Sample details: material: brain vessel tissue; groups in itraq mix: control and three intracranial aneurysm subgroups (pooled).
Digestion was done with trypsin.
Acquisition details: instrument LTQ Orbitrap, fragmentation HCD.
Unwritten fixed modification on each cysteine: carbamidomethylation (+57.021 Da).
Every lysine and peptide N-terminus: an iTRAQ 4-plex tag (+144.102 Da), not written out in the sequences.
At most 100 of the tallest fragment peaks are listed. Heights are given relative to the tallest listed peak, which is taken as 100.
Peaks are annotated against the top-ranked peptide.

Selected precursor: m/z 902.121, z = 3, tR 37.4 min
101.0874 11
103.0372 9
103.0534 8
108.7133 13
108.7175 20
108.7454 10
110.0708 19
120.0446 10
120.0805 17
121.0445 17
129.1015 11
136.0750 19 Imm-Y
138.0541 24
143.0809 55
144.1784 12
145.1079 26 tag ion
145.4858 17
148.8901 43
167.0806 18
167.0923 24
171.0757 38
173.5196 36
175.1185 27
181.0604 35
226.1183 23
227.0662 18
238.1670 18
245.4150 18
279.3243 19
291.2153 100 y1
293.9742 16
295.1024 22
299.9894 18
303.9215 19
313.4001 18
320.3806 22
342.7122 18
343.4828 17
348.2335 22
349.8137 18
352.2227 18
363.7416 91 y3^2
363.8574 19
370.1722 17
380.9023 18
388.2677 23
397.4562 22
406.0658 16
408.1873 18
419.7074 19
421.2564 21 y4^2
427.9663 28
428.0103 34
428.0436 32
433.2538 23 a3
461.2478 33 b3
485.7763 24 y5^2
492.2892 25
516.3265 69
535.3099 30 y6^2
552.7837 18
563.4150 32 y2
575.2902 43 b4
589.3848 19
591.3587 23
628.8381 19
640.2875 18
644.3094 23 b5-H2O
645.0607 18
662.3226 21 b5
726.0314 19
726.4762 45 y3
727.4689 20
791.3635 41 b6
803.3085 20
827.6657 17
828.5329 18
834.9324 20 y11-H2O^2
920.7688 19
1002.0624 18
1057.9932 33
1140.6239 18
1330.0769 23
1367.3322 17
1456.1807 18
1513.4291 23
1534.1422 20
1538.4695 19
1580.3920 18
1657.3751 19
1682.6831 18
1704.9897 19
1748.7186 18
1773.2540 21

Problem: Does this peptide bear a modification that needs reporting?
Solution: Yes. Modification list: oxidation on M10.

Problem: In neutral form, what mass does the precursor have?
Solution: Evaluating 3 × (m/z − 1.00728) gives 2703.341 Da.

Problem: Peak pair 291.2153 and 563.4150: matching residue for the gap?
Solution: The two peaks differ by 272.1997; this matches lysine (K) with an iTRAQ 4-plex tag, residue mass 272.1970.

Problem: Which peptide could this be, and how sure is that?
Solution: TSQNSELNNM(ox)QDLVEDYKK (near certain)

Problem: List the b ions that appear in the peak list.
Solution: b3, b4, b5 and b6.

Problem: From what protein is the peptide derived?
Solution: Keratin, type II cytoskeletal 2 epidermal (KRT2, P35908), residues 248 to 266.

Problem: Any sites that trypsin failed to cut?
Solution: No cut occurred after K18, so the count is 1.